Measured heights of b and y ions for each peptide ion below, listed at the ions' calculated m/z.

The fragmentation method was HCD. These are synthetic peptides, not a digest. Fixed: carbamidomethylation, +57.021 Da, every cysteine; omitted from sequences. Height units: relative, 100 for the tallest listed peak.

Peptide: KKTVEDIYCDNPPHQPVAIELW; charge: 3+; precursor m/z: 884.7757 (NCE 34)
mass=129.10, height=52 b2^2+ | mass=205.10, height=100 y1 | mass=257.20, height=12 b2 | mass=318.18, height=33 y2 | mass=457.31, height=6 b4 |
mass=586.36, height=7 b5 | mass=683.82, height=6 b11^2+ | mass=701.38, height=10 b6 | mass=732.35, height=3 b12^2+ | mass=814.47, height=12 b7 |
mass=913.43, height=34 b15^2+ | mass=961.96, height=4 b16^2+ | mass=977.53, height=6 b8 | mass=1011.49, height=11 b17^2+ | mass=1047.01, height=21 b18^2+ |
mass=1103.55, height=10 b19^2+ | mass=1168.07, height=10 b20^2+ | mass=1366.63, height=6 b11

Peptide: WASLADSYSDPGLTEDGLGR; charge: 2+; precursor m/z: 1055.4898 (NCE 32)
mass=175.12, height=2 y1 | mass=232.14, height=3 y2 | mass=258.12, height=10 b2 | mass=345.16, height=12 b3 | mass=345.22, height=1 y3 |
mass=402.25, height=23 y4 | mass=458.24, height=2 b4 | mass=507.76, height=1 y10^2+ | mass=517.27, height=4 y5 | mass=529.28, height=2 b5 |
mass=644.30, height=2 b6 | mass=646.32, height=3 y6 | mass=690.33, height=1 y13^2+ | mass=731.34, height=1 b7 | mass=747.36, height=9 y7 |
mass=860.45, height=2 y8 | mass=894.40, height=1 b8 | mass=917.47, height=4 y9 | mass=926.93, height=1 y18^2+ | mass=981.43, height=1 b9 |
mass=1014.52, height=100 y10 | mass=1096.46, height=1 b10 | mass=1129.55, height=8 y11 | mass=1216.58, height=16 y12 | mass=1363.62, height=1 b13 |
mass=1379.64, height=9 y13 | mass=1466.68, height=11 y14 | mass=1581.70, height=12 y15 | mass=1652.74, height=10 y16 | mass=1765.82, height=2 y17 |
mass=1852.86, height=2 y18 | mass=1923.89, height=1 y19

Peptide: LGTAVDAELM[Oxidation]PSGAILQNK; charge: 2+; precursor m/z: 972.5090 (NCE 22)
mass=147.11, height=2 y1 | mass=261.16, height=11 y2 | mass=343.20, height=3 b4 | mass=389.21, height=11 y3 | mass=442.27, height=11 b5 |
mass=502.30, height=19 y4 | mass=557.29, height=8 b6 | mass=615.38, height=9 y5 | mass=628.33, height=6 b7 | mass=743.44, height=3 y7 |
mass=757.37, height=14 b8 | mass=801.41, height=3 y15^2+ | mass=870.46, height=17 b9 | mass=887.46, height=2 y17^2+ | mass=915.97, height=2 y18^2+ |
mass=927.53, height=100 y9 | mass=1017.49, height=49 b10 | mass=1074.56, height=34 y10 | mass=1187.65, height=23 y11 | mass=1316.69, height=17 y12 |
mass=1329.64, height=2 b14 | mass=1387.72, height=17 y13 | mass=1442.72, height=14 b15 | mass=1502.75, height=31 y14 | mass=1555.80, height=9 b16 |
mass=1601.82, height=3 y15 | mass=1683.86, height=3 b17

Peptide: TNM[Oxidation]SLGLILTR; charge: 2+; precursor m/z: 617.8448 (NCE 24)
mass=175.12, height=8 y1 | mass=216.10, height=34 b2 | mass=276.17, height=19 y2 | mass=363.13, height=21 b3 | mass=389.25, height=40 y3 |
mass=450.17, height=12 b4 | mass=502.33, height=32 y4 | mass=510.30, height=37 y9^2+ | mass=563.25, height=18 b5 | mass=567.32, height=14 y10^2+ |
mass=615.42, height=13 y5 | mass=620.27, height=3 b6 | mass=672.44, height=100 y6 | mass=733.35, height=9 b7 | mass=785.52, height=27 y7 |
mass=846.44, height=8 b8 | mass=872.56, height=49 y8 | mass=959.52, height=4 b9 | mass=1019.59, height=36 y9 | mass=1060.57, height=1 b10 |
mass=1133.63, height=1 y10

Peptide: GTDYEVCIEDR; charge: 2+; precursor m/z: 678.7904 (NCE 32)
mass=159.08, height=9 b2 | mass=175.12, height=33 y1 | mass=274.10, height=21 b3 | mass=290.15, height=21 y2 | mass=346.66, height=2 y5^2+ |
mass=396.19, height=1 y6^2+ | mass=419.19, height=20 y3 | mass=437.17, height=4 b4 | mass=532.27, height=20 y4 | mass=542.24, height=1 y8^2+ |
mass=566.21, height=6 b5 | mass=692.30, height=96 y5 | mass=791.37, height=100 y6 | mass=920.41, height=75 y7 | mass=1083.48, height=29 y8 |
mass=1198.50, height=23 y9

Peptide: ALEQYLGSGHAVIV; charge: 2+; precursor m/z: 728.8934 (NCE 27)
mass=118.09, height=11 y1 | mass=185.13, height=87 b2 | mass=231.17, height=100 y2 | mass=314.17, height=41 b3 | mass=330.24, height=2 y3 |
mass=401.28, height=2 y4 | mass=442.23, height=41 b4 | mass=528.76, height=18 b10^2+ | mass=538.33, height=7 y5 | mass=564.28, height=70 b11^2+ |
mass=572.31, height=9 y11^2+ | mass=595.36, height=13 y6 | mass=605.29, height=64 b5 | mass=613.81, height=42 b12^2+ | mass=636.83, height=5 y12^2+ |
mass=670.35, height=12 b13^2+ | mass=682.39, height=17 y7 | mass=718.38, height=26 b6 | mass=739.41, height=86 y8 | mass=775.40, height=6 b7 |
mass=852.49, height=73 y9 | mass=862.43, height=4 b8 | mass=1015.56, height=58 y10 | mass=1056.51, height=7 b10 | mass=1127.55, height=32 b11 |
mass=1143.62, height=22 y11 | mass=1226.62, height=93 b12 | mass=1272.66, height=23 y12 | mass=1339.70, height=6 b13

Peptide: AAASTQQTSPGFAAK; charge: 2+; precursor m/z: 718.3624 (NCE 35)
mass=143.08, height=47 b2 | mass=147.11, height=13 y1 | mass=214.12, height=28 b3 | mass=218.15, height=17 y2 | mass=289.19, height=23 y3 |
mass=301.15, height=10 b4 | mass=402.20, height=3 b5 | mass=436.26, height=7 y4 | mass=493.28, height=7 y5 | mass=517.77, height=2 y10^2+ |
mass=530.26, height=4 b6 | mass=590.33, height=100 y6 | mass=658.32, height=2 b7 | mass=677.36, height=43 y7 | mass=778.41, height=46 y8 |
mass=906.47, height=29 y9 | mass=1000.47, height=3 b11 | mass=1034.53, height=13 y10 | mass=1135.57, height=15 y11 | mass=1222.61, height=10 y12 |
mass=1293.64, height=4 y13

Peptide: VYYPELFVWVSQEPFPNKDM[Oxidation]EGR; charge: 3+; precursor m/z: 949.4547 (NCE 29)
mass=175.12, height=8 y1 | mass=263.14, height=97 b2 | mass=426.20, height=7 b3 | mass=481.72, height=12 y8^2+ | mass=508.22, height=6 y4 |
mass=603.78, height=9 y10^2+ | mass=751.34, height=6 y6 | mass=765.38, height=4 b6 | mass=775.85, height=20 y13^2+ | mass=825.38, height=12 y14^2+ |
mass=918.42, height=50 y15^2+ | mass=962.44, height=18 y8 | mass=967.96, height=32 y16^2+ | mass=1041.49, height=33 y17^2+ | mass=1098.03, height=21 y18^2+ |
mass=1162.55, height=16 y19^2+ | mass=1206.56, height=38 y10 | mass=1211.08, height=100 y20^2+ | mass=1292.61, height=24 y21^2+ | mass=1335.60, height=8 y11 |
mass=1463.66, height=5 y12 | mass=1550.69, height=17 y13 | mass=1649.76, height=7 y14

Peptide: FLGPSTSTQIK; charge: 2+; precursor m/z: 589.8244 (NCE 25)
mass=147.11, height=3 y1 | mass=260.20, height=2 y2 | mass=261.16, height=35 b2 | mass=318.18, height=12 b3 | mass=382.71, height=1 y7^2+ |
mass=388.26, height=1 y3 | mass=415.23, height=1 b4 | mass=431.24, height=25 y8^2+ | mass=459.75, height=51 y9^2+ | mass=489.30, height=2 y4 |
mass=502.27, height=1 b5 | mass=516.29, height=11 y10^2+ | mass=576.34, height=7 y5 | mass=603.31, height=1 b6 | mass=677.38, height=6 y6 |
mass=690.35, height=1 b7 | mass=764.41, height=9 y7 | mass=791.39, height=1 b8 | mass=861.47, height=20 y8 | mass=918.49, height=100 y9 |
mass=1031.57, height=3 y10 | mass=1032.54, height=1 b10

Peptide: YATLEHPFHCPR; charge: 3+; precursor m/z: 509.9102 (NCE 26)
mass=175.12, height=1 y1 | mass=235.11, height=19 b2 | mass=272.17, height=2 y2 | mass=285.13, height=1 y4^2+ | mass=336.16, height=3 b3 |
mass=358.67, height=1 y5^2+ | mass=407.19, height=11 y6^2+ | mass=432.20, height=6 y3 | mass=475.72, height=12 y7^2+ | mass=540.25, height=10 y8^2+ |
mass=569.26, height=5 y4 | mass=596.79, height=16 y9^2+ | mass=647.31, height=100 y10^2+ | mass=682.83, height=46 y11^2+ | mass=715.34, height=1 b6 |
mass=716.33, height=3 y5 | mass=813.38, height=24 y6 | mass=950.44, height=2 y7 | mass=1079.48, height=1 y8

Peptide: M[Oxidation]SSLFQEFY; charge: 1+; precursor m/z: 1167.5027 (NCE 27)
mass=182.08, height=6 y1 | mass=235.07, height=20 b2 | mass=322.11, height=12 b3 | mass=329.15, height=11 y2 | mass=435.19, height=31 b4 |
mass=458.19, height=8 y3 | mass=582.26, height=48 b5 | mass=586.25, height=37 y4 | mass=710.32, height=47 b6 | mass=733.32, height=28 y5 |
mass=839.36, height=100 b7 | mass=846.40, height=6 y6 | mass=933.44, height=6 y7 | mass=986.43, height=53 b8 | mass=1020.47, height=1 y8

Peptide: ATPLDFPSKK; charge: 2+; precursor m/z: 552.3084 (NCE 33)
mass=147.11, height=9 y1 | mass=173.09, height=15 b2 | mass=270.14, height=1 b3 | mass=275.21, height=3 y2 | mass=362.24, height=1 y3 |
mass=417.74, height=2 y7^2+ | mass=459.29, height=28 y4 | mass=466.27, height=100 y8^2+ | mass=498.26, height=1 b5 | mass=516.79, height=5 y9^2+ |
mass=606.36, height=26 y5 | mass=721.39, height=52 y6 | mass=834.47, height=31 y7 | mass=931.52, height=46 y8

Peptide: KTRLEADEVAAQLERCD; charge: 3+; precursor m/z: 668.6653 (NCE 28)
mass=134.04, height=7 y1 | mass=294.08, height=10 y2 | mass=407.72, height=20 b7^2+ | mass=410.68, height=16 y6^2+ | mass=446.20, height=8 y7^2+ |
mass=450.18, height=21 y3 | mass=472.25, height=70 b8^2+ | mass=481.72, height=8 y8^2+ | mass=521.78, height=94 b9^2+ | mass=531.26, height=6 y9^2+ |
mass=557.30, height=88 b10^2+ | mass=579.22, height=75 y4 | mass=592.82, height=52 b11^2+ | mass=628.38, height=6 b5 | mass=656.85, height=40 b12^2+ |
mass=692.30, height=95 y5 | mass=699.41, height=7 b6 | mass=713.39, height=13 b13^2+ | mass=777.91, height=8 b14^2+ | mass=814.44, height=13 b7 |
mass=820.36, height=83 y6 | mass=855.96, height=16 b15^2+ | mass=891.40, height=100 y7 | mass=943.48, height=44 b8 | mass=962.44, height=72 y8 |
mass=1042.55, height=29 b9 | mass=1113.59, height=20 b10 | mass=1184.63, height=13 b11

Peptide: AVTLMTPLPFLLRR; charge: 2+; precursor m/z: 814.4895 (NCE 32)
mass=171.11, height=39 b2 | mass=175.12, height=98 y1 | mass=272.16, height=97 b3 | mass=385.24, height=42 b4 | mass=506.33, height=56 y8^2+ |
mass=516.29, height=22 b5 | mass=556.85, height=41 y9^2+ | mass=678.91, height=42 y11^2+ | mass=729.44, height=75 y12^2+ | mass=801.51, height=39 y6 |
mass=1011.65, height=100 y8 | mass=1112.69, height=41 y9 | mass=1243.73, height=21 y10 | mass=1453.86, height=37 b13 | mass=1457.87, height=17 y12